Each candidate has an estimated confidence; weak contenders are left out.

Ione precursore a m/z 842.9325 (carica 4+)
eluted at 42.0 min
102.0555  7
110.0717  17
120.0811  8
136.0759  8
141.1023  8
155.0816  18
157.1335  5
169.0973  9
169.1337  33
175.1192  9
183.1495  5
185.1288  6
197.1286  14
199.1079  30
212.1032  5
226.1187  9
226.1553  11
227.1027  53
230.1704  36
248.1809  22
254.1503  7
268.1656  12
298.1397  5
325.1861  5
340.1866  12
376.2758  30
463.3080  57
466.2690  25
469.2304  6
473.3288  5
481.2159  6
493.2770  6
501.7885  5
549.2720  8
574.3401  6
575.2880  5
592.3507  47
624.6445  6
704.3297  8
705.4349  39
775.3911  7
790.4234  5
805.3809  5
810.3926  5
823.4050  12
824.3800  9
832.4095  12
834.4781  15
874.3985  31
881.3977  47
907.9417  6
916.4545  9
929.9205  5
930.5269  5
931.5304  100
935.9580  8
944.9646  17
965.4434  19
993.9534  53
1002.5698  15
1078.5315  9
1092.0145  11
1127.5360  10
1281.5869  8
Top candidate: [+229.1629]-SEEETS[+79.9663]PLVTHQNPAGPVAIAPELESK[+229.1629]
Match probability: 95%
Mods: a TMT 6/10/11-plex tag on the N-terminus, phosphorylation on S6 and a TMT 6/10/11-plex tag on K27
Elemental formula: C138[13C]8H237N34[15N]2O52P
Precursor error: +1.6 ppm
Share of listed intensity explained: 87%
Bonds covered: 18 of 26
Taxon: Mus musculus
Observed mass: 3367.701 Da
Residues the ladder does not order: S1-E3, S6-V9, T10-Q12, P17-V18
Fragment matches: 931.53 -> y6, 463.31 -> y2, 993.95 -> b16^2, 227.10 -> int PE, 881.40 -> b13^2, 592.35 -> y3, 705.43 -> y4, 230.17 -> cleaved tag, 169.13 -> int PV-CO, 874.40 -> b6-H3PO4, 199.11 -> int PE-CO, 376.28 -> y1, 466.27 -> y6^2, 965.44 -> b15^2, 155.08 -> int GP, 944.96 -> b16-H3PO4^2, 110.07 -> imm(H), 1002.57 -> y7, 834.48 -> y5, 197.13 -> int PV, 832.41 -> b13-H3PO4^2, 340.19 -> int PEL, 268.17 -> int PVA, 1092.01 -> b18^2, 1127.54 -> b19^2, 824.38 -> b12^2, 169.10 -> int PA, 226.12 -> int PAG, 916.45 -> b15-H3PO4^2, 1281.59 -> b9, 141.10 -> int PA-CO, 704.33 -> b4, 102.06 -> imm(E), 775.39 -> b12-H3PO4^2, 254.15 -> int GPV, 493.28 -> y7-NH3^2, 185.13 -> int AI, 469.23 -> int PELE, 574.34 -> y3-H2O, 481.22 -> int THQN, 157.13 -> int AI-CO, 325.19 -> int AGPV, 298.14 -> int APE, 501.79 -> y7^2, 805.38 -> b5, 575.29 -> b3, 929.92 -> b14^2, 212.10 -> int NP

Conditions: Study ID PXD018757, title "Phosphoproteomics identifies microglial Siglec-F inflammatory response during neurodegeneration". The sample comes from Mus musculus. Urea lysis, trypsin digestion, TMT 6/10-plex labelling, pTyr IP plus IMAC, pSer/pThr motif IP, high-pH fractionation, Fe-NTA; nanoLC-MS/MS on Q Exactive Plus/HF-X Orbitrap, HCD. The sample: method: TMT labelled, phosphopeptide enrichment, LC-MS/MS. Proteolytic enzyme: trypsin. The spectra were recorded with HCD fragmentation.